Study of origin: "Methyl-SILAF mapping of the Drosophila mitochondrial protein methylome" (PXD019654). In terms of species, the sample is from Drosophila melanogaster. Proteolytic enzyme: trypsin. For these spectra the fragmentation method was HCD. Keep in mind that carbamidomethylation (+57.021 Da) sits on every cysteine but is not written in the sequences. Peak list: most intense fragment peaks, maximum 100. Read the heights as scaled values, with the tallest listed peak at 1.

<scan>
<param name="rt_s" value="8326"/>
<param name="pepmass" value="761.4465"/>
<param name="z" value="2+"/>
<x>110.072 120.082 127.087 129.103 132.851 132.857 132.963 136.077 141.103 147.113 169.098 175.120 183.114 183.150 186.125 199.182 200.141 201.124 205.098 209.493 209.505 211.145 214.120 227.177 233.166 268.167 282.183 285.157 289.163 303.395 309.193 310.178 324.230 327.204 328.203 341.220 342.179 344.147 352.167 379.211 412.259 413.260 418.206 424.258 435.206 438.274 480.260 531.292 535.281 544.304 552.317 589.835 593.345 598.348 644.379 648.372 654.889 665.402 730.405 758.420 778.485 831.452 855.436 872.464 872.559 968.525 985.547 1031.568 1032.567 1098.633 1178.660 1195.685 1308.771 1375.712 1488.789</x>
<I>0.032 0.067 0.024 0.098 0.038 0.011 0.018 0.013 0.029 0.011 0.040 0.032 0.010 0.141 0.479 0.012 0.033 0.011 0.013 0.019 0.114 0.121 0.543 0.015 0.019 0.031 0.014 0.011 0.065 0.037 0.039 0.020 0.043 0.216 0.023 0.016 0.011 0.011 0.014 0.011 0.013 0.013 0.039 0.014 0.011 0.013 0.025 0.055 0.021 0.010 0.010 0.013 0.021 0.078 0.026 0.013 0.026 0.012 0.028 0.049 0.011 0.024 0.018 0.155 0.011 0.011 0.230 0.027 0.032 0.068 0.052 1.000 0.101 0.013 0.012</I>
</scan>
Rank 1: NVLPILNNLLENR
Conf.: 99%
Calculated monoisotopic mass: 1520.8675 Da; Bond coverage: 11 of 12; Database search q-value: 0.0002; From protein: von Willebrand factor A domain-containing protein 8 (c12.2, M9PHH0); Location: 191-203
Fragment annotation: 175.120 = y1; 289.163 = y2; 418.206 = y3; 531.292 = y4; 644.379 = y5; 758.420 = y6; 872.464 = y7; 985.547 = y8; 1098.633 = y9; 1195.685 = y10; 598.348 = y10^2; 1308.771 = y11; 654.889 = y11^2; 214.120 = b2; 327.204 = b3; 424.258 = b4; 855.436 = y7-NH3; 968.525 = y8-NH3; 1178.660 = y10-NH3; 589.835 = y10-NH3^2; 309.193 = b3-H2O; 310.178 = b3-NH3; 186.125 = a2; 183.150 = int. LP-CO; 199.182 = int. IL-CO; 211.145 = int. LP; 227.177 = int. IL; 324.230 = int. LPI; 341.220 = int. ILN; 342.179 = int. LNN; 438.274 = int. PILN; 552.317 = int. PILNN; 665.402 = int. PILNNL